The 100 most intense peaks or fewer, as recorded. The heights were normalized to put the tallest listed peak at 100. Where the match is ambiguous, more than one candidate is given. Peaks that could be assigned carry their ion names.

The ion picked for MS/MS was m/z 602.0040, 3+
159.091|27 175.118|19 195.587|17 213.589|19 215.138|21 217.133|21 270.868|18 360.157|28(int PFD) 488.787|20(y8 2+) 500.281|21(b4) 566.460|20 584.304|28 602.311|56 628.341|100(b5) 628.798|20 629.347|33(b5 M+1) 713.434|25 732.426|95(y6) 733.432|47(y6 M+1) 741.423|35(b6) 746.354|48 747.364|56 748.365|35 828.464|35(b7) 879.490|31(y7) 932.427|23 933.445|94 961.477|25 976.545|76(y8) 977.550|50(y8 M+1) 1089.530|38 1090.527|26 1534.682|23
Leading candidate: TRLEQISPFPFDLIK
Reliability: 90%
Precursor error: -1.6 ppm | Explained intensity: 46% | Bonds covered: 6 of 14 | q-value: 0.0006 | Source protein: 2-oxoglutarate dehydrogenase-like, mitochondrial (OGDHL, Q9ULD0) | Measured neutral mass: 1802.990 Da | Order not shown by the fragments: T1-E4, P10-K15

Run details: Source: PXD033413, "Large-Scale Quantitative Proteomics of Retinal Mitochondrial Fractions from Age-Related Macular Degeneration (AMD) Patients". The origin of the sample is Homo sapiens. Protease: trypsin. Spectra from Orbitrap Fusion Lumos.